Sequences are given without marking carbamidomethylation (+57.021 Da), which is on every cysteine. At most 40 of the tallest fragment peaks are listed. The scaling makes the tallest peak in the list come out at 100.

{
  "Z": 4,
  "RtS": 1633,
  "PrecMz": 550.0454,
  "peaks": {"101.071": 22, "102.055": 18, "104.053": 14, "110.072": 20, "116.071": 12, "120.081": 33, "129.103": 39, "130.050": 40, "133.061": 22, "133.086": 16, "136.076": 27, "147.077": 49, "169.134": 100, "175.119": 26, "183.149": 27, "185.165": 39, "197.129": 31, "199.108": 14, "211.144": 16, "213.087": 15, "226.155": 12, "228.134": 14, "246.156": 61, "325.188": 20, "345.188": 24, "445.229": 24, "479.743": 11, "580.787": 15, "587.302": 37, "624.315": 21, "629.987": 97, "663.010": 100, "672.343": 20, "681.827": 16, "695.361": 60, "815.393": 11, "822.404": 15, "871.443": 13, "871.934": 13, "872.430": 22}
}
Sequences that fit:
1. LPVQLQRAMAAEAEASREAR: confident, 99%
PTMs: none | Calculated mass: 2196.1433 Da | Mass error: +4.2 ppm | Explained intensity: 68% | Protein match: Stomatin (STOM, P27105)
Fragment assignments: {"175.119": "y1", "246.156": "y2", "345.188": "y6++", "445.229": "y8++", "580.787": "y11++", "681.827": "y13++", "587.302": "y16+++", "629.987": "y17+++", "663.010": "y18+++", "695.361": "y19+++", "211.144": "b2", "672.343": "y6-NH3", "871.443": "y8-H2O", "872.430": "y8-NH3", "815.393": "y15-NH3++", "871.934": "y16-NH3++", "183.149": "a2", "169.134": "int(PV-CO)", "197.129": "int(PV)", "228.134": "int(VQ)", "325.188": "int(PVQ)", "101.071": "imm Q", "102.055": "imm E", "104.053": "imm M"}

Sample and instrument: Source organism: Homo sapiens. Sample conditions: strain: EBV-transformed B-lymphoblastoid cell line; material: cells; medium: RPMI with 10% fetal calf serum; extract: HLA-DQ bound peptides, anti-DQ affinity purification and acid elution; method: nano-LC C18, Q Exactive data-dependent acquisition, positive mode. Precursors were fragmented using HCD.